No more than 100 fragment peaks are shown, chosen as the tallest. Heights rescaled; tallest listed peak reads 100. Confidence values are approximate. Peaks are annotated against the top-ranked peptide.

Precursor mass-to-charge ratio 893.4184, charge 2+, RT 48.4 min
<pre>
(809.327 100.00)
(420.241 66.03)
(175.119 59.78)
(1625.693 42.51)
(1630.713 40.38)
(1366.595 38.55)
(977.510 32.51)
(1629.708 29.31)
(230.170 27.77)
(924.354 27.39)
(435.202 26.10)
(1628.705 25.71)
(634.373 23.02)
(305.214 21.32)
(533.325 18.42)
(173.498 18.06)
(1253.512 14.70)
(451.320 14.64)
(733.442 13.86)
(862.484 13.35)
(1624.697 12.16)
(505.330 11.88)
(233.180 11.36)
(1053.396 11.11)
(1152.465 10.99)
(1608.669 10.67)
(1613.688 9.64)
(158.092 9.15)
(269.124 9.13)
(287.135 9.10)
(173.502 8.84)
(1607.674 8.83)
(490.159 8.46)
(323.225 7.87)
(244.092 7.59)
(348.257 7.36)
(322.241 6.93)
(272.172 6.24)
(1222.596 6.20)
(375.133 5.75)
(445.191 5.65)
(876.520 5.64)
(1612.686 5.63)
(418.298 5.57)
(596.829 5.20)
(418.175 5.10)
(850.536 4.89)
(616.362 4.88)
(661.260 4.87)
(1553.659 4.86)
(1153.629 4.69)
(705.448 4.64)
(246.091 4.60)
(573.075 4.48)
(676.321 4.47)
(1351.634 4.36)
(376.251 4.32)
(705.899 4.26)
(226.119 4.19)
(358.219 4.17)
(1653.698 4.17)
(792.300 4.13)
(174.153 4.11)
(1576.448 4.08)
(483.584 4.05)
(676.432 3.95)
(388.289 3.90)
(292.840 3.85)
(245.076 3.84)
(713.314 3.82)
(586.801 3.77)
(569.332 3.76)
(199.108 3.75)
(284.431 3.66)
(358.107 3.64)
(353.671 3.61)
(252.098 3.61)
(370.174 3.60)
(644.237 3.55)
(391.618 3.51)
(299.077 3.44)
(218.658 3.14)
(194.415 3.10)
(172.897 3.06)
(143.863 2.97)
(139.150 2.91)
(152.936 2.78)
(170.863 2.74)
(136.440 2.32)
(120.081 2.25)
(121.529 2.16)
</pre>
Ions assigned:
  175.119 y1 +R
  435.202 y3 +ME
  809.327 y6 +MNE
  924.354 y7 +D
  1053.396 y8 +E
  1152.465 y9 +V
  1253.512 y10 +T
  1366.595 y11 +I
  420.241 b1 +(tmtpro)-D
  533.325 b2 +I
  634.373 b3 +T
  733.442 b4 +V
  862.484 b5 +E
  977.510 b6 +D
  1222.596 b8 +MN
  1351.634 b9 +E
  158.092 y1-NH3
  287.135 y2-NH3
  418.175 y3-NH3
  661.260 y5-NH3
  792.300 y6-NH3
  616.362 b3-H2O
  505.330 a2
  705.448 a4
  244.092 int NE
  245.076 int ED
  246.091 int MN
  375.133 int MNE
  445.191 int TVED
  490.159 int EDMN
  305.214 whole tag
Peptide matches:
1. (tmtpro)-DITVEDMNEMER, 0.99
Formula: C66[13C]7H121N17[15N]2O28S2 | Error: -1.3 ppm | Bonds covered: 9 of 11 | Stretches of unproven order: M7-N8, M10-E11

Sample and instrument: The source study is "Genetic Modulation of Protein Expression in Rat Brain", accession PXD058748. The analysed material came from Rattus norvegicus. Sample details: material: whole brain. Peptides were generated by digestion with trypsin. The peptide ions were fragmented by HCD; the mass spectrometer was Orbitrap Fusion.